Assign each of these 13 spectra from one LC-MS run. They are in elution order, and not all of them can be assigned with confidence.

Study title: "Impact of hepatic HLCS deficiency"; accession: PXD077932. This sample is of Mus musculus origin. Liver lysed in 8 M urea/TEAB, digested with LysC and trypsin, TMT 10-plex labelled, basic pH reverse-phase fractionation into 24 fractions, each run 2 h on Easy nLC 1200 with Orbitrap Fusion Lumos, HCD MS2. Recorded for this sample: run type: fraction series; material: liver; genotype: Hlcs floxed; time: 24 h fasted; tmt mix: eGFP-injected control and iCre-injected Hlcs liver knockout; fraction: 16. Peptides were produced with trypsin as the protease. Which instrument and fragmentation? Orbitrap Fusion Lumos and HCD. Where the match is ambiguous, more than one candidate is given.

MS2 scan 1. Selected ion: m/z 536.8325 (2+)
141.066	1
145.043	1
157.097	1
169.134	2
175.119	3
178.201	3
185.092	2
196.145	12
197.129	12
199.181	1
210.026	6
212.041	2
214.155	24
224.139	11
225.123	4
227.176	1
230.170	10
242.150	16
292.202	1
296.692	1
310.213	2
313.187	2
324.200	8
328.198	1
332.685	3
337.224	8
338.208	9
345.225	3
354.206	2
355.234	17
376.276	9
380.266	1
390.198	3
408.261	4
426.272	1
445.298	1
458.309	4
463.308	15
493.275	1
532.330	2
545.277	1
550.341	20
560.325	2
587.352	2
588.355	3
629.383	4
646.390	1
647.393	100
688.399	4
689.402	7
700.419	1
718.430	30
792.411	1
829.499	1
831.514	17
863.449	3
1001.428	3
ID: QLLAPSSK[+229.1629]
Reliability: confident, 99%
Fragment matches:
141.066	1	none
145.043	1	none
157.097	1	PS-28 internal
169.134	2	none
175.119	3	none
178.201	3	none
185.092	2	PS internal
196.145	12	none
197.129	12	none
199.181	1	LL-28 internal
210.026	6	none
212.041	2	none
214.155	24	a2
224.139	11	b2-18
225.123	4	b2-17
227.176	1	LL internal
230.170	10	tag ion
242.150	16	b2
292.202	1	none
296.692	1	none
310.213	2	none
313.187	2	none
324.200	8	y4^2+
328.198	1	none
332.685	3	none
337.224	8	b3-18
338.208	9	b3-17
345.225	3	none
354.206	2	none
355.234	17	b3
376.276	9	y1
380.266	1	none
390.198	3	none
408.261	4	b4-18
426.272	1	b4
445.298	1	y2-18
458.309	4	none
463.308	15	y2
493.275	1	none
532.330	2	y3-18
545.277	1	none
550.341	20	y3
560.325	2	none
587.352	2	none
588.355	3	none
629.383	4	y4-18
646.390	1	none
647.393	100	y4
688.399	4	none
689.402	7	none
700.419	1	y5-18
718.430	30	y5
792.411	1	none
829.499	1	none
831.514	17	y6
863.449	3	none
1001.428	3	none

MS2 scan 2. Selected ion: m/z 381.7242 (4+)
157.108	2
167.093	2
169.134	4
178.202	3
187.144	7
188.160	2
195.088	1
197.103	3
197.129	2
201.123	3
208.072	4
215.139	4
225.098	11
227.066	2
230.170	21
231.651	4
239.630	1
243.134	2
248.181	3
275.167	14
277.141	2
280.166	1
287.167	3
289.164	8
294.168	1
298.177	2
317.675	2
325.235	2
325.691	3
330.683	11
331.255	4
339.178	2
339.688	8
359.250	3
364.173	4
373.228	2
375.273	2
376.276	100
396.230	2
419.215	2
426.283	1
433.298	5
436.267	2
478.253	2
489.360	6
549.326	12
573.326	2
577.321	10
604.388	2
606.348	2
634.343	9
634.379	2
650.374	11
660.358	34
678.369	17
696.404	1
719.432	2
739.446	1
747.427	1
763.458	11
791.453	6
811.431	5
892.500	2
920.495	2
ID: SHRPVTLEDLK[+229.1629]
Reliability: confident, 99%
Fragment matches:
157.108	2	none
167.093	2	none
169.134	4	PV-28 internal
178.202	3	none
187.144	7	TL-28 internal
188.160	2	none
195.088	1	none
197.103	3	a2
197.129	2	PV internal
201.123	3	VT internal
208.072	4	none
215.139	4	TL internal
225.098	11	b2
227.066	2	none
230.170	21	tag ion
231.651	4	none
239.630	1	b4^2+
243.134	2	LE internal
248.181	3	none
275.167	14	none
277.141	2	none
280.166	1	PVT-18 internal
287.167	3	none
289.164	8	b5^2+
294.168	1	HR internal
298.177	2	PVT internal
317.675	2	none
325.235	2	none
325.691	3	none
330.683	11	b6-18^2+
331.255	4	none
339.178	2	none
339.688	8	b6^2+
359.250	3	y1-17
364.173	4	b3-17
373.228	2	none
375.273	2	none
376.276	100	y1
396.230	2	b7^2+
419.215	2	none
426.283	1	none
433.298	5	none
436.267	2	none
478.253	2	b4
489.360	6	y2
549.326	12	a5
573.326	2	none
577.321	10	b5
604.388	2	y3
606.348	2	none
634.343	9	none
634.379	2	none
650.374	11	a6
660.358	34	b6-18
678.369	17	b6
696.404	1	none
719.432	2	none
739.446	1	none
747.427	1	none
763.458	11	a7
791.453	6	b7
811.431	5	none
892.500	2	a8
920.495	2	b8

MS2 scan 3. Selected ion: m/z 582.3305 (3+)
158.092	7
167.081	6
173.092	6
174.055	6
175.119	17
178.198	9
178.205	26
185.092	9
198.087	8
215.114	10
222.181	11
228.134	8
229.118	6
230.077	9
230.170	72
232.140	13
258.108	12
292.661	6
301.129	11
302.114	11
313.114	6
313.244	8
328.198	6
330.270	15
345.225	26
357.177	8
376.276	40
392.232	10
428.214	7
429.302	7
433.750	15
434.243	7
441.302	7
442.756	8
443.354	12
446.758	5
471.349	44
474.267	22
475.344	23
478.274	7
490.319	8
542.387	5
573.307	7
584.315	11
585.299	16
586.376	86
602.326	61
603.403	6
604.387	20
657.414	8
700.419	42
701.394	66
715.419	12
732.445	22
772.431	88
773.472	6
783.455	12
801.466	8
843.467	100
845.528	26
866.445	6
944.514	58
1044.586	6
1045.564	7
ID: K[+229.1629]LDNTTAAVQELGR
Reliability: fairly confident, 95%
Fragment matches:
158.092	7	y1-17
167.081	6	none
173.092	6	TA internal
174.055	6	none
175.119	17	y1
178.198	9	none
178.205	26	none
185.092	9	none
198.087	8	none
215.114	10	y2-17
222.181	11	none
228.134	8	VQ internal
229.118	6	LD internal
230.077	9	DN internal
230.170	72	tag ion
232.140	13	y2
258.108	12	QE internal
292.661	6	y5-18^2+
301.129	11	none
302.114	11	none
313.114	6	none
313.244	8	none
328.198	6	y3-17
330.270	15	a1
345.225	26	y3
357.177	8	VQE internal
376.276	40	none
392.232	10	b5-18^2+
428.214	7	AVQE internal
429.302	7	none
433.750	15	none
434.243	7	none
441.302	7	none
442.756	8	b6-18^2+
443.354	12	a2
446.758	5	none
471.349	44	b2
474.267	22	y4
475.344	23	none
478.274	7	b7-18^2+
490.319	8	none
542.387	5	none
573.307	7	none
584.315	11	y5-18
585.299	16	y5-17
586.376	86	b3
602.326	61	y5
603.403	6	none
604.387	20	none
657.414	8	none
700.419	42	b4
701.394	66	y6
715.419	12	none
732.445	22	none
772.431	88	y7
773.472	6	a5
783.455	12	b5-18
801.466	8	b5
843.467	100	y8
845.528	26	none
866.445	6	none
944.514	58	y9
1044.586	6	b8
1045.564	7	y10

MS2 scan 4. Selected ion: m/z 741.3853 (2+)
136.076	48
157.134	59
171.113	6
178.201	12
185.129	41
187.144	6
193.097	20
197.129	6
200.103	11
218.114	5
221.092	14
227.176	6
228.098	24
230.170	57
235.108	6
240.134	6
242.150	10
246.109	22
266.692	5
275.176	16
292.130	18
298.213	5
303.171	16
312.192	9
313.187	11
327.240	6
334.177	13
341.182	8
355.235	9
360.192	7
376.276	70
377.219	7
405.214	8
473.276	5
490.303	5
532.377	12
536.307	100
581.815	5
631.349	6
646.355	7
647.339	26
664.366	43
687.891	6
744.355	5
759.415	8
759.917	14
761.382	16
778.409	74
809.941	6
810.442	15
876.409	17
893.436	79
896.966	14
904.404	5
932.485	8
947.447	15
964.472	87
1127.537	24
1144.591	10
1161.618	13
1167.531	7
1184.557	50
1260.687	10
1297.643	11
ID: ALLGYADNQC[+57.0215]K[+229.1629]
Reliability: confident, 99%
Fragment matches:
136.076	48	Imm-Y
157.134	59	a2
171.113	6	LG internal
178.201	12	none
185.129	41	b2
187.144	6	none
193.097	20	GY-28 internal
197.129	6	none
200.103	11	none
218.114	5	none
221.092	14	GY internal
227.176	6	LL internal
228.098	24	none
230.170	57	tag ion
235.108	6	YA internal
240.134	6	none
242.150	10	none
246.109	22	none
266.692	5	none
275.176	16	none
292.130	18	GYA internal
298.213	5	b3
303.171	16	none
312.192	9	none
313.187	11	none
327.240	6	a4
334.177	13	LGY internal
341.182	8	none
355.235	9	b4
360.192	7	none
376.276	70	y1
377.219	7	none
405.214	8	LGYA internal
473.276	5	none
490.303	5	none
532.377	12	none
536.307	100	y2
581.815	5	none
631.349	6	none
646.355	7	y3-18
647.339	26	y3-17
664.366	43	y3
687.891	6	none
744.355	5	none
759.415	8	none
759.917	14	none
761.382	16	y4-17
778.409	74	y4
809.941	6	none
810.442	15	none
876.409	17	y5-17
893.436	79	y5
896.966	14	none
904.404	5	none
932.485	8	none
947.447	15	y6-17
964.472	87	y6
1127.537	24	y7
1144.591	10	none
1161.618	13	none
1167.531	7	y8-17
1184.557	50	y8
1260.687	10	none
1297.643	11	y9

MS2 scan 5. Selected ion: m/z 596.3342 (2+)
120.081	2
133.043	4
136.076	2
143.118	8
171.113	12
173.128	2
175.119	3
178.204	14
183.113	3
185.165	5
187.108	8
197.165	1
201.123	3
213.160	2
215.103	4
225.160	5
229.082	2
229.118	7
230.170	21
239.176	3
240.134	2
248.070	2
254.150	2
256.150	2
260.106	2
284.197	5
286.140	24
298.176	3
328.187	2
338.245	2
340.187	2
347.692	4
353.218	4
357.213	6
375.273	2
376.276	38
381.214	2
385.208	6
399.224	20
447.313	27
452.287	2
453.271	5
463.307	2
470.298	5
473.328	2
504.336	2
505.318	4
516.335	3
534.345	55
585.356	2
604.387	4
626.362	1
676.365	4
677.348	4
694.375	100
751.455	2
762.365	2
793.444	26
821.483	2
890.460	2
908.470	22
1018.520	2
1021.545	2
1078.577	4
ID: LGLDVC[+57.0215]SAK[+229.1629]
Reliability: confident, 99%
Fragment matches:
120.081	2	none
133.043	4	Imm-C(cam)
136.076	2	none
143.118	8	a2
171.113	12	b2
173.128	2	none
175.119	3	none
178.204	14	none
183.113	3	none
185.165	5	none
187.108	8	DV-28 internal
197.165	1	none
201.123	3	LD-28 internal
213.160	2	none
215.103	4	DV internal
225.160	5	none
229.082	2	none
229.118	7	LD internal
230.170	21	tag ion
239.176	3	none
240.134	2	none
248.070	2	C[+57.0215]S internal
254.150	2	none
256.150	2	none
260.106	2	VC[+57.0215] internal
284.197	5	b3
286.140	24	GLD internal
298.176	3	none
328.187	2	LDV internal
338.245	2	none
340.187	2	none
347.692	4	y4^2+
353.218	4	none
357.213	6	none
375.273	2	none
376.276	38	y1
381.214	2	b4-18
385.208	6	GLDV internal
399.224	20	b4
447.313	27	y2
452.287	2	none
453.271	5	none
463.307	2	none
470.298	5	none
473.328	2	none
504.336	2	none
505.318	4	none
516.335	3	y3-18
534.345	55	y3
585.356	2	none
604.387	4	none
626.362	1	none
676.365	4	y4-18
677.348	4	y4-17
694.375	100	y4
751.455	2	none
762.365	2	none
793.444	26	y5
821.483	2	none
890.460	2	y6-18
908.470	22	y6
1018.520	2	none
1021.545	2	none
1078.577	4	y8

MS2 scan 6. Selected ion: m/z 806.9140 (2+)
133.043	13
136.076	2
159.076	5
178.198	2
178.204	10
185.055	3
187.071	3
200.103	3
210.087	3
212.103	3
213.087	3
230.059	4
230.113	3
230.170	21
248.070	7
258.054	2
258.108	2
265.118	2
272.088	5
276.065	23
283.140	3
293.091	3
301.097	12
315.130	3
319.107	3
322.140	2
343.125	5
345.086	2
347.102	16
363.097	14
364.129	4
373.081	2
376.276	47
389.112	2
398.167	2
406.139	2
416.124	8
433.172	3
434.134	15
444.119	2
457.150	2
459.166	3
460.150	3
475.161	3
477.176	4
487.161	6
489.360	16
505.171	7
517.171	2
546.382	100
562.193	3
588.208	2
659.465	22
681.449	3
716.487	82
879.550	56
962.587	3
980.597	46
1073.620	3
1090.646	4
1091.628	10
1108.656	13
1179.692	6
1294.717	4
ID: ASC[+57.0215]DAQTYGIGLK[+229.1629]
Reliability: confident, 99%
Fragment matches:
133.043	13	Imm-C(cam)
136.076	2	Imm-Y
159.076	5	b2
178.198	2	none
178.204	10	none
185.055	3	none
187.071	3	DA internal
200.103	3	AQ internal
210.087	3	none
212.103	3	QT-18 internal
213.087	3	none
230.059	4	SC[+57.0215]-18 internal
230.113	3	QT internal
230.170	21	tag ion
248.070	7	SC[+57.0215] internal
258.054	2	none
258.108	2	none
265.118	2	TY internal
272.088	5	none
276.065	23	C[+57.0215]D internal
283.140	3	none
293.091	3	none
301.097	12	b3-18
315.130	3	DAQ internal
319.107	3	b3
322.140	2	TYG internal
343.125	5	none
345.086	2	SC[+57.0215]D-18 internal
347.102	16	C[+57.0215]DA internal
363.097	14	SC[+57.0215]D internal
364.129	4	none
373.081	2	none
376.276	47	y1
389.112	2	none
398.167	2	none
406.139	2	a4
416.124	8	b4-18
433.172	3	none
434.134	15	b4
444.119	2	none
457.150	2	none
459.166	3	none
460.150	3	none
475.161	3	C[+57.0215]DAQ internal
477.176	4	a5
487.161	6	b5-18
489.360	16	y2
505.171	7	b5
517.171	2	none
546.382	100	y3
562.193	3	none
588.208	2	none
659.465	22	y4
681.449	3	none
716.487	82	y5
879.550	56	y6
962.587	3	y7-18
980.597	46	y7
1073.620	3	none
1090.646	4	y8-18
1091.628	10	y8-17
1108.656	13	y8
1179.692	6	y9
1294.717	4	y10

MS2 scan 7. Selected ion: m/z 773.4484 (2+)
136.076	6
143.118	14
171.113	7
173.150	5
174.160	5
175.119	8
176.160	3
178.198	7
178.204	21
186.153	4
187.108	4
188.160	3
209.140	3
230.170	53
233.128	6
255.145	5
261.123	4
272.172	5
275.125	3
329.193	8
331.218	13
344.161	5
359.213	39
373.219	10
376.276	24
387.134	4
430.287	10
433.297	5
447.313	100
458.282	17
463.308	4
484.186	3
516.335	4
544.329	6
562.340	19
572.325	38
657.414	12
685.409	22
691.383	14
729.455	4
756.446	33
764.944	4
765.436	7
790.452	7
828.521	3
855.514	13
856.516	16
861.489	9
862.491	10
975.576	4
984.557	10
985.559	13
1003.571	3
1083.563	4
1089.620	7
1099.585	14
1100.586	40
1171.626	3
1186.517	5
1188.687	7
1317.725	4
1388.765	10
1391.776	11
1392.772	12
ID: [+229.1629]-EVNLAVEN[+0.9840]AK[+229.1629]
Reliability: confident, 99%
Fragment matches:
136.076	6	none
143.118	14	AV-28 internal
171.113	7	AV internal
173.150	5	none
174.160	5	none
175.119	8	none
176.160	3	none
178.198	7	none
178.204	21	none
186.153	4	none
187.108	4	none
188.160	3	none
209.140	3	none
230.170	53	tag ion
233.128	6	none
255.145	5	none
261.123	4	none
272.172	5	none
275.125	3	none
329.193	8	none
331.218	13	a1
344.161	5	none
359.213	39	b1
373.219	10	none
376.276	24	y1
387.134	4	none
430.287	10	a2
433.297	5	none
447.313	100	y2
458.282	17	b2
463.308	4	none
484.186	3	none
516.335	4	none
544.329	6	a3
562.340	19	y3
572.325	38	b3
657.414	12	a4
685.409	22	b4
691.383	14	y4
729.455	4	none
756.446	33	b5
764.944	4	none
765.436	7	none
790.452	7	y5
828.521	3	none
855.514	13	b6
856.516	16	none
861.489	9	y6
862.491	10	none
975.576	4	none
984.557	10	b7
985.559	13	none
1003.571	3	none
1083.563	4	none
1089.620	7	none
1099.585	14	b8
1100.586	40	none
1171.626	3	none
1186.517	5	none
1188.687	7	none
1317.725	4	none
1388.765	10	none
1391.776	11	none
1392.772	12	none

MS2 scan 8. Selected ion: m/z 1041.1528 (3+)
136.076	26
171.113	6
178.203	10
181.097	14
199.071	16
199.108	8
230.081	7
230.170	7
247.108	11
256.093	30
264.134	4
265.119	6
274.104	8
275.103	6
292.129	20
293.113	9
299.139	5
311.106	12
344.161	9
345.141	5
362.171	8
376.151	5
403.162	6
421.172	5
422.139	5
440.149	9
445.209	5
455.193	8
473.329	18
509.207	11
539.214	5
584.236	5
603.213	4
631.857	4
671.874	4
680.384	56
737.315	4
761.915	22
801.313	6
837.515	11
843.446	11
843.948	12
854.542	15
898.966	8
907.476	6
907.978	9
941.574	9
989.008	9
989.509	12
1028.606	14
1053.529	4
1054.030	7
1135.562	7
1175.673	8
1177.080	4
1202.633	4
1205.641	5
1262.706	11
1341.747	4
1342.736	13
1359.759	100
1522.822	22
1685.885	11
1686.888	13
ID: DTGAPTYM[+15.9949]YEYQYYPSFSSPQRPK[+229.1629]
Reliability: fairly confident, 95%
Fragment matches:
136.076	26	Imm-Y
171.113	6	PT-28 internal
178.203	10	none
181.097	14	PT-18 internal
199.071	16	b2-18
199.108	8	PT internal
230.081	7	none
230.170	7	tag ion
247.108	11	TY-18 internal
256.093	30	b3-18
264.134	4	YQ-28 internal
265.119	6	TY internal
274.104	8	b3
275.103	6	YE-18 internal
292.129	20	YQ internal
293.113	9	YE internal
299.139	5	none
311.106	12	YM[+15.9949] internal
344.161	9	PTY-18 internal
345.141	5	b4
362.171	8	PTY internal
376.151	5	none
403.162	6	EYQ-18 internal
421.172	5	EYQ internal
422.139	5	M[+15.9949]YE-18 internal
440.149	9	M[+15.9949]YE internal
445.209	5	none
455.193	8	YQY internal
473.329	18	y2
509.207	11	PTYM[+15.9949] internal
539.214	5	none
584.236	5	YEYQ internal
603.213	4	YM[+15.9949]YE internal
631.857	4	y9^2+
671.874	4	y10-17^2+
680.384	56	y10^2+
737.315	4	none
761.915	22	y11^2+
801.313	6	PTYM[+15.9949]YE internal
837.515	11	y5-17
843.446	11	y12^2+
843.948	12	y12^2+ isotope
854.542	15	y5
898.966	8	y13-17^2+
907.476	6	y13^2+
907.978	9	y13^2+ isotope
941.574	9	y6
989.008	9	y14^2+
989.509	12	y14^2+ isotope
1028.606	14	y7
1053.529	4	y15^2+
1054.030	7	y15^2+ isotope
1135.562	7	none
1175.673	8	y8
1177.080	4	none
1202.633	4	none
1205.641	5	none
1262.706	11	y9
1341.747	4	y10-18
1342.736	13	y10-17
1359.759	100	y10
1522.822	22	y11
1685.885	11	y12
1686.888	13	y12 isotope

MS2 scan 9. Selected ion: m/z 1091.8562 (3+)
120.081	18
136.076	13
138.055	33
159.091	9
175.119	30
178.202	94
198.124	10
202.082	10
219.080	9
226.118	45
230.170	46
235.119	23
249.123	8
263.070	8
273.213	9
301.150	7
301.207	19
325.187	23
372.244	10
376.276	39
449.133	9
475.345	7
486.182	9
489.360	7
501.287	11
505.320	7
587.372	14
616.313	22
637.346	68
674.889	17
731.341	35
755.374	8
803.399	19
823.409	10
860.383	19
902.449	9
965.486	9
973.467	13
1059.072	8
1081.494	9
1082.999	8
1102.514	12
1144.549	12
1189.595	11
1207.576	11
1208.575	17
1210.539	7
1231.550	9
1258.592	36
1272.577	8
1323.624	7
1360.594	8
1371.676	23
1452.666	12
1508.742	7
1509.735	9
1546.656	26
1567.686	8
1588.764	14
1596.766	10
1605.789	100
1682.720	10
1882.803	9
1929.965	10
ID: AM[+15.9949]DDTFYLSNVAPQVPHLNQNAWNNLER
Reliability: fairly confident, 90%
Fragment matches:
120.081	18	Imm-F
136.076	13	Imm-Y
138.055	33	none
159.091	9	Imm-W
175.119	30	y1
178.202	94	none
198.124	10	none
202.082	10	none
219.080	9	b2
226.118	45	none
230.170	46	none
235.119	23	none
249.123	8	none
263.070	8	none
273.213	9	none
301.150	7	SNV internal
301.207	19	none
325.187	23	PQV internal
372.244	10	none
376.276	39	none
449.133	9	b4
475.345	7	none
486.182	9	b5-64
489.360	7	none
501.287	11	none
505.320	7	none
587.372	14	none
616.313	22	none
637.346	68	none
674.889	17	none
731.341	35	none
755.374	8	none
803.399	19	y13^2+
823.409	10	none
860.383	19	none
902.449	9	y7
965.486	9	y16^2+
973.467	13	none
1059.072	8	none
1081.494	9	none
1082.999	8	none
1102.514	12	none
1144.549	12	y9
1189.595	11	none
1207.576	11	none
1208.575	17	none
1210.539	7	none
1231.550	9	none
1258.592	36	y10
1272.577	8	none
1323.624	7	none
1360.594	8	none
1371.676	23	y11
1452.666	12	none
1508.742	7	y12
1509.735	9	y12 isotope
1546.656	26	none
1567.686	8	none
1588.764	14	y13-17
1596.766	10	none
1605.789	100	y13
1682.720	10	none
1882.803	9	none
1929.965	10	y16

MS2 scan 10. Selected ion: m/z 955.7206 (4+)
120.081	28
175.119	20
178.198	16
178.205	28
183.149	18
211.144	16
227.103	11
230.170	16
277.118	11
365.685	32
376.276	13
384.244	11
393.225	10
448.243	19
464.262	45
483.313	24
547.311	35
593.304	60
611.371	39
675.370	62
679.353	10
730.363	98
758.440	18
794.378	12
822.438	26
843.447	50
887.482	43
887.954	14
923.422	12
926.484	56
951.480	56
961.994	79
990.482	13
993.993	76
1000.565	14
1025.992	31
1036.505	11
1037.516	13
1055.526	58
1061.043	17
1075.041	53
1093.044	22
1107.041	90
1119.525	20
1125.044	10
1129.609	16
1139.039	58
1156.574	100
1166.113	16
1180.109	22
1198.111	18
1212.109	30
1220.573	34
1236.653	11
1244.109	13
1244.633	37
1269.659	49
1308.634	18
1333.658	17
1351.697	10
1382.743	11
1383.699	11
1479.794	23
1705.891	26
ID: [+229.1629]-M[+31.9898]AVQFELEDLNMRPDPEPLLTEM[+15.9949]IHEAAFR
Reliability: doubtful, 35%
Fragment matches:
120.081	28	Imm-F
175.119	20	y1
178.198	16	none
178.205	28	none
183.149	18	none
211.144	16	none
227.103	11	none
230.170	16	tag ion
277.118	11	none
365.685	32	y6^2+
376.276	13	none
384.244	11	none
393.225	10	y3
448.243	19	none
464.262	45	y4
483.313	24	none
547.311	35	none
593.304	60	y5
611.371	39	none
675.370	62	none
679.353	10	none
730.363	98	y6
758.440	18	none
794.378	12	none
822.438	26	none
843.447	50	y7
887.482	43	none
887.954	14	none
923.422	12	none
926.484	56	y8-64
951.480	56	none
961.994	79	none
990.482	13	y8
993.993	76	none
1000.565	14	none
1025.992	31	b15^2+
1036.505	11	none
1037.516	13	none
1055.526	58	y9-64
1061.043	17	none
1075.041	53	none
1093.044	22	none
1107.041	90	none
1119.525	20	y9
1125.044	10	none
1129.609	16	none
1139.039	58	b17^2+
1156.574	100	y10-64
1166.113	16	none
1180.109	22	none
1198.111	18	none
1212.109	30	none
1220.573	34	y10
1236.653	11	none
1244.109	13	b19^2+
1244.633	37	none
1269.659	49	y11-64
1308.634	18	none
1333.658	17	y11
1351.697	10	none
1382.743	11	y12-64
1383.699	11	none
1479.794	23	y13-64
1705.891	26	y15-64

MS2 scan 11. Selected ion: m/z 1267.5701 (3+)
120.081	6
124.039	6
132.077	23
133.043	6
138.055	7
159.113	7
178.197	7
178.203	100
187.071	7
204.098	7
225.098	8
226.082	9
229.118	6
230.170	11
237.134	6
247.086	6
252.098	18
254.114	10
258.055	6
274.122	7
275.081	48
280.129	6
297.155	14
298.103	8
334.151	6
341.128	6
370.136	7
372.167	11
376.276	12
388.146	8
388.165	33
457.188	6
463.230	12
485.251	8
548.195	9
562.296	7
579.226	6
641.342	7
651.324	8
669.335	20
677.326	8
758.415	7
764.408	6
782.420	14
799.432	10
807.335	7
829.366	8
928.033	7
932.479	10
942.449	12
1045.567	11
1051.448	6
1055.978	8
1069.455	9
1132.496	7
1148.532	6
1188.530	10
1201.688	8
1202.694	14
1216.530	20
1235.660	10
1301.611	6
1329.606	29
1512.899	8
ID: NC[+57.0215]LC[+57.0215]PTVSHFIPSSFC[+57.0215]VEPDIHVDANGIDSVENA
Reliability: tentative, 60%
Fragment matches:
120.081	6	Imm-F
124.039	6	none
132.077	23	none
133.043	6	Imm-C(cam)
138.055	7	none
159.113	7	none
178.197	7	none
178.203	100	none
187.071	7	y2-17
204.098	7	y2
225.098	8	none
226.082	9	none
229.118	6	none
230.170	11	none
237.134	6	none
247.086	6	a2
252.098	18	none
254.114	10	none
258.055	6	b2-17
274.122	7	none
275.081	48	b2
280.129	6	none
297.155	14	none
298.103	8	none
334.151	6	none
341.128	6	none
370.136	7	none
372.167	11	SHF internal
376.276	12	none
388.146	8	none
388.165	33	b3
457.188	6	none
463.230	12	PDIH internal
485.251	8	SHFI internal
548.195	9	b4
562.296	7	PDIHV internal
579.226	6	PSSFC[+57.0215] internal
641.342	7	none
651.324	8	none
669.335	20	PTVSHF internal
677.326	8	PDIHVD internal
758.415	7	none
764.408	6	none
782.420	14	none
799.432	10	none
807.335	7	none
829.366	8	none
928.033	7	none
932.479	10	none
942.449	12	none
1045.567	11	none
1051.448	6	b9-18
1055.978	8	none
1069.455	9	b9
1132.496	7	none
1148.532	6	none
1188.530	10	a10
1201.688	8	none
1202.694	14	none
1216.530	20	b10
1235.660	10	none
1301.611	6	a11
1329.606	29	b11
1512.899	8	none

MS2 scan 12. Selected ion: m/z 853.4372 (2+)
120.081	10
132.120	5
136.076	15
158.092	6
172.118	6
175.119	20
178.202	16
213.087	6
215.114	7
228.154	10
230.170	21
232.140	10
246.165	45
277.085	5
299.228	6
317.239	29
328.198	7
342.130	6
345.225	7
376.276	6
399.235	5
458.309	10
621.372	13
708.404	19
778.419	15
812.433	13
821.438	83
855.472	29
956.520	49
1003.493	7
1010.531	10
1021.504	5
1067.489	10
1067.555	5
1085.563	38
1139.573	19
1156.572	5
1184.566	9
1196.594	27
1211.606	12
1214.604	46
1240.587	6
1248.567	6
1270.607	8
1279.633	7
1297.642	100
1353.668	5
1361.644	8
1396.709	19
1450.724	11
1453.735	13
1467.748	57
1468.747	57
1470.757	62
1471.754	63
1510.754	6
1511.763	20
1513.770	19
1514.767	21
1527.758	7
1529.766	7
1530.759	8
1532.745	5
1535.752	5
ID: [+229.1629]-VM[+31.9898]EETFSYLLGR
Reliability: fairly confident, 90%
Fragment matches:
120.081	10	Imm-F
132.120	5	none
136.076	15	Imm-Y
158.092	6	y1-17
172.118	6	none
175.119	20	y1
178.202	16	none
213.087	6	none
215.114	7	y2-17
228.154	10	none
230.170	21	tag ion
232.140	10	y2
246.165	45	none
277.085	5	none
299.228	6	none
317.239	29	none
328.198	7	y3-17
342.130	6	none
345.225	7	y3
376.276	6	none
399.235	5	none
458.309	10	y4
621.372	13	y5
708.404	19	y6
778.419	15	none
812.433	13	none
821.438	83	none
855.472	29	y7
956.520	49	y8
1003.493	7	none
1010.531	10	none
1021.504	5	none
1067.489	10	b7-18
1067.555	5	y9-18
1085.563	38	y9
1139.573	19	none
1156.572	5	none
1184.566	9	none
1196.594	27	y10-18
1211.606	12	none
1214.604	46	y10
1240.587	6	none
1248.567	6	b8
1270.607	8	none
1279.633	7	none
1297.642	100	none
1353.668	5	none
1361.644	8	b9
1396.709	19	none
1450.724	11	none
1453.735	13	none
1467.748	57	none
1468.747	57	none
1470.757	62	none
1471.754	63	none
1510.754	6	none
1511.763	20	none
1513.770	19	none
1514.767	21	none
1527.758	7	none
1529.766	7	none
1530.759	8	none
1532.745	5	none
1535.752	5	none

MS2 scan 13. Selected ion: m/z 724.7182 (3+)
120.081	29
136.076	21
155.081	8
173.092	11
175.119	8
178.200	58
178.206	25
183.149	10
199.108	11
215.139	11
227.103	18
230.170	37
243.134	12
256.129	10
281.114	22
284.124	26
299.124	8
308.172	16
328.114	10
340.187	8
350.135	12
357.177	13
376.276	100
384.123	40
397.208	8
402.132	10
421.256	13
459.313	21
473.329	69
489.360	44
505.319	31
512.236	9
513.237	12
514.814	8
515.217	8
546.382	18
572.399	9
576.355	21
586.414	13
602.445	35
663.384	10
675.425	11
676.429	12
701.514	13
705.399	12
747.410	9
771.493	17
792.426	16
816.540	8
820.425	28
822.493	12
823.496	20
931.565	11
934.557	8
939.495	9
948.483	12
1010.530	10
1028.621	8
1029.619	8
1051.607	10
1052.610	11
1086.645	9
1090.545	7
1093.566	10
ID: LGHILEEFATLQDEAEK[+229.1629]
Reliability: confident, 99%
Fragment matches:
120.081	29	Imm-F
136.076	21	none
155.081	8	none
173.092	11	none
175.119	8	none
178.200	58	none
178.206	25	none
183.149	10	none
199.108	11	none
215.139	11	none
227.103	18	none
230.170	37	tag ion
243.134	12	none
256.129	10	none
281.114	22	none
284.124	26	none
299.124	8	none
308.172	16	b3
328.114	10	none
340.187	8	none
350.135	12	none
357.177	13	LQD internal
376.276	100	y1
384.123	40	none
397.208	8	none
402.132	10	none
421.256	13	b4
459.313	21	none
473.329	69	none
489.360	44	none
505.319	31	y2
512.236	9	none
513.237	12	none
514.814	8	none
515.217	8	none
546.382	18	none
572.399	9	none
576.355	21	y3
586.414	13	none
602.445	35	none
663.384	10	b6
675.425	11	none
676.429	12	none
701.514	13	none
705.399	12	y4
747.410	9	none
771.493	17	none
792.426	16	b7
816.540	8	none
820.425	28	y5
822.493	12	none
823.496	20	none
931.565	11	none
934.557	8	none
939.495	9	b8
948.483	12	y6
1010.530	10	b9
1028.621	8	none
1029.619	8	none
1051.607	10	none
1052.610	11	none
1086.645	9	none
1090.545	7	none
1093.566	10	b10-18